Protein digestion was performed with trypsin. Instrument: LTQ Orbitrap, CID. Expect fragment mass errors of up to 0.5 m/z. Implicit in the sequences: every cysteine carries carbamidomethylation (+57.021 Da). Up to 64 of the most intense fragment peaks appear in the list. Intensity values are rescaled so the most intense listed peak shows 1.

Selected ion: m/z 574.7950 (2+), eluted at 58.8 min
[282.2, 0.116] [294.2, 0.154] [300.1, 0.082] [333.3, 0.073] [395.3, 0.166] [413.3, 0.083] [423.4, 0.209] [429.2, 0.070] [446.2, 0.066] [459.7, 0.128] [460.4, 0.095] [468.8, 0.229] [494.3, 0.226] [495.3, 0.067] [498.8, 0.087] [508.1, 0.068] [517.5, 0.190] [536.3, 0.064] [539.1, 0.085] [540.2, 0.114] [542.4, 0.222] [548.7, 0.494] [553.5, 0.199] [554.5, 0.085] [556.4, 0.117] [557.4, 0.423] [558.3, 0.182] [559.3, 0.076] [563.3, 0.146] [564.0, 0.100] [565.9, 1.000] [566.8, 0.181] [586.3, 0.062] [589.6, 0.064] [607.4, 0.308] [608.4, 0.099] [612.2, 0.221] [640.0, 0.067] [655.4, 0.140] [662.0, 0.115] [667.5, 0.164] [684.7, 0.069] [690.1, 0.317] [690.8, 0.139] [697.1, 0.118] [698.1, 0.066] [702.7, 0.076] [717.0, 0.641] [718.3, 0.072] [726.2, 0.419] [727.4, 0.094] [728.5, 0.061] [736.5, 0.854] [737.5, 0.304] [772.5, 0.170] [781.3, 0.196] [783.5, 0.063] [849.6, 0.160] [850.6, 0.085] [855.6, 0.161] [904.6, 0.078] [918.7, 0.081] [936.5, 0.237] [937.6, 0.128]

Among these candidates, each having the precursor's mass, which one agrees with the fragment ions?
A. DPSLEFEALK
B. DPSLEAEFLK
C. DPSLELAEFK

DPSLELAEFK, option C. The matched b and y ions number 10 for A, 10 for B and 15 for C.

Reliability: near certain, 99%
Peak assignments:
- 565.9: p-H2O^2+
- 736.5: y6
- 726.2: b7
- 607.4: y5
- 737.5: y6 isotope
- 936.5: y8
- 468.8: y8^2+
- 494.3: y4
- 542.4: b5
- 423.4: y3
- 517.5: y9^2+
- 395.3: b4-H2O
- 855.6: b8
- 849.6: y7
- 294.2: y2
- 655.4: b6
- 937.6: y8 isotope
- 282.2: b3-H2O
- 608.4: y5 isotope
- 727.4: b7 isotope
- 850.6: y7 isotope
- 413.3: b4
- 300.1: b3
- 718.3: y6-H2O
- 495.3: y4 isotope
- 589.6: y5-H2O